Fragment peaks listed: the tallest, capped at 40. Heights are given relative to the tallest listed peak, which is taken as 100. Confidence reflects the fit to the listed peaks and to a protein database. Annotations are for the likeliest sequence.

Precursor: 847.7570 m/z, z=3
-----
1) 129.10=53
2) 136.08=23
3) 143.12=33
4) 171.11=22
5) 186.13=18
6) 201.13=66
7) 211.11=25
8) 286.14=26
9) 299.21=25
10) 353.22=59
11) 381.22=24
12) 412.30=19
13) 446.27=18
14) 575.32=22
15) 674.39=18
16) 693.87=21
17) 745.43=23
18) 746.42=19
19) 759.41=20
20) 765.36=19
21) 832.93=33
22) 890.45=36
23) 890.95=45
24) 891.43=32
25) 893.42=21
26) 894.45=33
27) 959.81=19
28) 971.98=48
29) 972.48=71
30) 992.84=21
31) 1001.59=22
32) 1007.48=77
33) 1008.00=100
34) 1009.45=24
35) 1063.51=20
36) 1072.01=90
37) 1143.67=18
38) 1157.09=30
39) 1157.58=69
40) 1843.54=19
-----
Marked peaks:
y4+: 446.27
y5+ +E: 575.32
y6+ +V: 674.39
y7+ +A: 745.43
y9+ +QK: 1001.59
y11+ +AA: 1143.67
y13++ +QD: 693.87
y14++ +M: 759.41
y15++ +F: 832.93
y16++ +D: 890.45
y17++ +Y: 971.98
y18++ +A: 1007.48
y19++ +E: 1072.01
y21++ +GI: 1157.09
b3+ +EVG: 286.14
y19-NH3++: 1063.51
b2-H2O+: 211.11
b4-H2O+: 381.22
a2+: 201.13
internal GI-CO: 143.12
internal GI: 171.11
internal KAV: 299.21
imm(Y): 136.08
y16++ M+1: 890.95
y17++ M+1: 972.48
First choice: EVGIEAYDFMQDAAQKAVELARS
Chance of being right: 0.99
Not ruled out: none in contention
Modified residues: none | Molecular formula: C110H173N29O38S | Error: +10.8 ppm | Intensity explained: 62% | Observed mass: 2540.249 Da

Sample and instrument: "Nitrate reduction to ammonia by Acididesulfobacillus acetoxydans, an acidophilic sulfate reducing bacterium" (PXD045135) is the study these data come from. The sample was taken from Acididesulfobacillus acetoxydans. Recorded for this sample: strain: DSM 29876; material: cells; medium: anoxic basal medium with glycerol and yeast extract; time: mid-exponential phase; treatment: sulfate as electron acceptor (20 mM sulfate). The enzyme used for digestion was trypsin. MS instrument: Orbitrap Exploris 480 | fragmentation: HCD.